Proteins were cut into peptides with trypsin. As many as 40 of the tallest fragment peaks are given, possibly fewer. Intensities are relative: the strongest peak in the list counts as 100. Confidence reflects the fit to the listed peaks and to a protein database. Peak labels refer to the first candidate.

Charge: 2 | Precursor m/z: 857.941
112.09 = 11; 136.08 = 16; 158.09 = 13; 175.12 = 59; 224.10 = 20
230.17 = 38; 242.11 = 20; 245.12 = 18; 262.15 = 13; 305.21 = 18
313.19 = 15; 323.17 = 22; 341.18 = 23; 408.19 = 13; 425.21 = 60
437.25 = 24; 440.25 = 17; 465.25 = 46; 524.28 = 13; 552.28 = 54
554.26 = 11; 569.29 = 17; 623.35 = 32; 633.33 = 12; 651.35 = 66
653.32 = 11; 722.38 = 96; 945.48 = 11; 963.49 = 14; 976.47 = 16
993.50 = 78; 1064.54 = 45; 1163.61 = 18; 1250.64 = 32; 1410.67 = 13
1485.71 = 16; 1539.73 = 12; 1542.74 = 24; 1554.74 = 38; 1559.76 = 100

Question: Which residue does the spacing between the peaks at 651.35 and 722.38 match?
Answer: It works out to 71.03, which fits alanine (A) (residue mass 71.04).

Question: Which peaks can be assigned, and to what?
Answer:
175.12  y1
262.15  y2
425.21  y3
554.26  y4
653.32  y5
993.50  y9
1064.54  y10
1163.61  y11
1250.64  y12
465.25  b1
552.28  b2
651.35  b3
722.38  b4
963.49  b7
158.09  y1-NH3
245.12  y2-NH3
408.19  y3-NH3
976.47  y9-NH3
633.33  b3-H2O
945.48  b7-H2O
437.25  a1
524.28  a2
623.35  a3
224.10  internal PGS-H2O
242.11  internal PGS
341.18  internal PGSV
440.25  internal PGSVV
569.29  internal PGSVVE
112.09  imm(R-NH3)
136.08  imm(Y)
305.21  whole tag

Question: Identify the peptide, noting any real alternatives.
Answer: (+304.21)-C(+57.02)SVAPGSVVEYSR
Confidence in the match: 0.99
Runners-up: none close

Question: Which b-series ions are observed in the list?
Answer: b1, b2, b3, b4 and b7.

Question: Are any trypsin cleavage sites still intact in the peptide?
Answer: Missed sites: 0.

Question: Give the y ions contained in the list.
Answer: y1, y2, y3, y4, y5, y9, y10, y11 and y12.

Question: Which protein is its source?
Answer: Fucose-1-phosphate guanylyltransferase (FPGT, O14772), residues 424 to 436.